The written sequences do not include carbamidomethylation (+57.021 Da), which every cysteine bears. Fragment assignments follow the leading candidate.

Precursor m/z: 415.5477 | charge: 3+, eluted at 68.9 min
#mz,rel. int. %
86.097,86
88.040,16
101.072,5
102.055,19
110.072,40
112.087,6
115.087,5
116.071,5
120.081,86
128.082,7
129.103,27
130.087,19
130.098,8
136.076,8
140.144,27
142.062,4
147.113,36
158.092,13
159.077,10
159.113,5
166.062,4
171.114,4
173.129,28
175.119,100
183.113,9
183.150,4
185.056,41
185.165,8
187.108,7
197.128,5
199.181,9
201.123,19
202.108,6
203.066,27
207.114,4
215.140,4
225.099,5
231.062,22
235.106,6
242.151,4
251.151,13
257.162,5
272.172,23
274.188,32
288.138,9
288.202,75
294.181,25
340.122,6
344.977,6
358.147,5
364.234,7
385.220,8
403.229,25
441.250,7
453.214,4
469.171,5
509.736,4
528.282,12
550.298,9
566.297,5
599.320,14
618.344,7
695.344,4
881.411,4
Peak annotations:
175.12 → y1
274.19 → y2
403.23 → y3
550.30 → y4
881.41 → y7
509.74 → y8(2+)
364.23 → b3
566.30 → b5
695.34 → b6
158.09 → y1-NH3
257.16 → y2-NH3
385.22 → y3-H2O
199.18 → a2
185.06 → SD-H2O internal
203.07 → SD internal
225.10 → HS internal
251.15 → LH internal
469.17 → HSDE internal
86.10 → immonium L/I
88.04 → immonium D
102.06 → immonium E
110.07 → immonium H
112.09 → immonium R-NH3
120.08 → immonium F
Peptide call: LLHSDEFEVR
Estimated confidence: secure, 99%
PTMs: none
Precursor error: +1.3 ppm
Backbone bonds with an ion: 7 of 9
From protein: Transforming acid coiled-coil-containing protein 1 (tac-1, G5ECG0)
Location: 72-81
Organism: Caenorhabditis elegans
Residues the ladder does not order: S4-D5

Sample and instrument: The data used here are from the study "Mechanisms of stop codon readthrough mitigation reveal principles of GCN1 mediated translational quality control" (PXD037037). The study covers Caenorhabditis elegans and Homo sapiens. The proteins were cleaved with trypsin. The instrument in this experiment was Q Exactive HF; ions were fragmented by HCD.